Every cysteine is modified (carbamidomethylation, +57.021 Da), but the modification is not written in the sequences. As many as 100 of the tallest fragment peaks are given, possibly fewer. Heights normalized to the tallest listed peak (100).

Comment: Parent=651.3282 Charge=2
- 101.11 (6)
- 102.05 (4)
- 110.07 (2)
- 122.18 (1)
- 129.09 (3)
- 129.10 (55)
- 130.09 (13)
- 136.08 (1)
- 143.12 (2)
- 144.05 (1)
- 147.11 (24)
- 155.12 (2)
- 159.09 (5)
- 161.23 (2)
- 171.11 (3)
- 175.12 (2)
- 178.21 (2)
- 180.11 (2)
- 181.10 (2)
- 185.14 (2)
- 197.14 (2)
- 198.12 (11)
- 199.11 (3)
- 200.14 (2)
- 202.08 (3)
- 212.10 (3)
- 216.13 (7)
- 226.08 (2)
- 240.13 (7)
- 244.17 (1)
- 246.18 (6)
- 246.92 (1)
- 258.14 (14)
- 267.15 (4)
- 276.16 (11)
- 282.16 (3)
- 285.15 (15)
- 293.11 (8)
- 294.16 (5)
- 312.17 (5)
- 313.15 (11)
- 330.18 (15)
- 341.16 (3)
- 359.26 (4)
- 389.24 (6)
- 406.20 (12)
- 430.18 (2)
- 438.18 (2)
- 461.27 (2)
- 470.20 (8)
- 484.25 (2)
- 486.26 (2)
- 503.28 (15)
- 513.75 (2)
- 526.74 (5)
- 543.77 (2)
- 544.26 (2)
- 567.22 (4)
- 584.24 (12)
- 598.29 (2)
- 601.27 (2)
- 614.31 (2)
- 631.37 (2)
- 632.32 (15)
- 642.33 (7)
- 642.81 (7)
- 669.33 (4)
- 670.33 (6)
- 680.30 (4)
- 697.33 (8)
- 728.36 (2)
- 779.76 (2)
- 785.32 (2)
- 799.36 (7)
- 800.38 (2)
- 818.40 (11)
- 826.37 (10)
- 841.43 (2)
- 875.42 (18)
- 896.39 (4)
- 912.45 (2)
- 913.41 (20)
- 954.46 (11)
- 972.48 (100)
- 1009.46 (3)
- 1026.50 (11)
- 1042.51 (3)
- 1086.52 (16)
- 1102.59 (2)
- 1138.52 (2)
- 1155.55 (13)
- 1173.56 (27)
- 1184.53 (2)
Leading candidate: KSNPGWENLEK - confident
Share of listed intensity explained: 75%
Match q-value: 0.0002
Precursor neutral mass: 1300.642 Da
Peak assignments:
147.11  y1
276.16  y2
389.24  y3
503.28  y4
632.32  y5
818.40  y6
875.42  y7
972.48  y8
1086.52  y9
543.77  y9(2+)
1173.56  y10
216.13  b2
330.18  b3
484.25  b5
670.33  b6
913.41  b8
1026.50  b9
513.75  b9(2+)
1155.55  b10
129.10  y1-H2O
130.09  y1-NH3
258.14  y2-H2O
486.26  y4-NH3
614.31  y5-H2O
954.46  y8-H2O
198.12  b2-H2O
199.11  b2-NH3
312.17  b3-H2O
313.15  b3-NH3
896.39  b8-NH3
1009.46  b9-NH3
1138.52  b10-NH3
101.11  a1
642.33  precursor-H2O(2+)
642.81  precursor-NH3(2+)
202.08  internal SN
212.10  internal NP
470.20  internal PGWE
584.24  internal PGWEN
697.33  internal PGWENL
102.05  imm. E
159.09  imm. W

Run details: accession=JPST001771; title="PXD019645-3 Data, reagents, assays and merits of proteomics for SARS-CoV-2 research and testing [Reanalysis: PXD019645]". The sample: material: cells. Peptides were generated by digestion with trypsin. The instrument used was Orbitrap Fusion Lumos.